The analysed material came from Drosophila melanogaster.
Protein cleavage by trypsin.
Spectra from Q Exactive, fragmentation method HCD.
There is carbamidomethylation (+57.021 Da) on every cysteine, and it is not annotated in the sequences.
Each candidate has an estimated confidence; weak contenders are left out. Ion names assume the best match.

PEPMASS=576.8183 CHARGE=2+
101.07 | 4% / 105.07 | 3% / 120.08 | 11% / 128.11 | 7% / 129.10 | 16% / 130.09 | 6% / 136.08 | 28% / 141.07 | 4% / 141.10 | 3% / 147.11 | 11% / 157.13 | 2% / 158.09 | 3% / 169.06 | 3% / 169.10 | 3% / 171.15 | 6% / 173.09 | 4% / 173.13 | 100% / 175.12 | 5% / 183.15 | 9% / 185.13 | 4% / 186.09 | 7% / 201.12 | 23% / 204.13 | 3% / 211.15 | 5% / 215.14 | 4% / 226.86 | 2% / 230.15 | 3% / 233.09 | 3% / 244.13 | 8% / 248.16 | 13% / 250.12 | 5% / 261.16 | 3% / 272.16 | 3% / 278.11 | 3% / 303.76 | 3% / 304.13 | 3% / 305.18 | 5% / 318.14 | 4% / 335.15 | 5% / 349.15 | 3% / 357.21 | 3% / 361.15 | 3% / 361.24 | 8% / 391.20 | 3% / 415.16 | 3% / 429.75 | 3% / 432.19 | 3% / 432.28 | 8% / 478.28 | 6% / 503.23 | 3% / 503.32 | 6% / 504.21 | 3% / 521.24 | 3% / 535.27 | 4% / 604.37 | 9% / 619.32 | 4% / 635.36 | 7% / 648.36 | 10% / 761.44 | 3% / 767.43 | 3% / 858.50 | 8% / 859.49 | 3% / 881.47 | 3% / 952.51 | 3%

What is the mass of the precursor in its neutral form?
The calculation (m/z − 1.00728) × 2 returns 1151.622 Da.

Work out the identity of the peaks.
  147.11 y1+
  248.16 y2+
  361.24 y3+
  432.28 y4+
  503.32 y5+
  604.37 y6+
  767.43 y7+
  881.47 y8+
  952.51 y9+
  201.12 b2+
  272.16 b3+
  129.10 y1-H2O+
  130.09 y1-NH3+
  230.15 y2-H2O+
  173.13 a2+
  157.13 internal IA-CO
  158.09 internal AN-CO
  173.09 internal TA
  185.13 internal IA
  186.09 internal AN
  215.14 internal LT
  244.13 internal TAA
  250.12 internal NY-CO
  278.11 internal NY
  349.15 internal ANY
  357.21 internal TAAL
  136.08 Y immonium

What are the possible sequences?
SIANYTAALTK (confidence 99%)
Probably co-isolated: VVPPILTETGK, 2+, precursor 577.34. Ions: y2+ 204.13, y3+ 305.18, y5+ 535.27, y6+ 648.36, y7+ 761.44